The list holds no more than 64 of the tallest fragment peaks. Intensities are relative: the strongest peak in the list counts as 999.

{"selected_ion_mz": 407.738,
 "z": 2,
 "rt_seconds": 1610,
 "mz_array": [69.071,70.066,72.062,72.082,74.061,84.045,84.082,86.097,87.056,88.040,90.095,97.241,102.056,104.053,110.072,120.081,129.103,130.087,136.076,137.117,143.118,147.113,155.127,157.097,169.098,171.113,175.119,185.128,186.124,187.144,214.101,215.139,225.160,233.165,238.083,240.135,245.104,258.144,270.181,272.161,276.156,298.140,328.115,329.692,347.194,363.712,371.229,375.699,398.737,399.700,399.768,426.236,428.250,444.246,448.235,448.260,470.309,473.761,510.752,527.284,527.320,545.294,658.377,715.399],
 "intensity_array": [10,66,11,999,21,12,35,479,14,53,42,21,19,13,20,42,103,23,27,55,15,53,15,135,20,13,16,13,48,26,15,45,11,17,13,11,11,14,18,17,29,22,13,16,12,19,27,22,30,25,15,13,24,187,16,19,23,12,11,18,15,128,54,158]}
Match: VGITPAEK (high)
Precursor neutral mass: 813.461 Da
Fragment ions:
70.07 Imm-P
72.08 Imm-V
74.06 Imm-T
84.05 Imm-E-H2O
84.08 Imm-K-NH3
86.10 Imm-L/I
102.06 Imm-E
129.10 a2+
130.09 y1-NH3+
143.12 internal GI-CO
147.11 y1+
157.10 b2+
169.10 internal PA
171.11 internal GI
187.14 internal IT-CO
215.14 internal IT
258.14 y2-H2O+
270.18 b3+
272.16 internal GIT
276.16 y2+
298.14 internal PAE
329.69 y6++
347.19 y3+
371.23 b4+
426.24 y4-H2O+
444.25 y4+
527.28 y5-H2O+
545.29 y5+
658.38 y6+
715.40 y7+

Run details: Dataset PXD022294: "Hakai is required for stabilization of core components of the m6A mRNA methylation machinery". organism=Drosophila melanogaster. Cleavage enzyme: trypsin. Acquisition: HCD on Q Exactive Plus.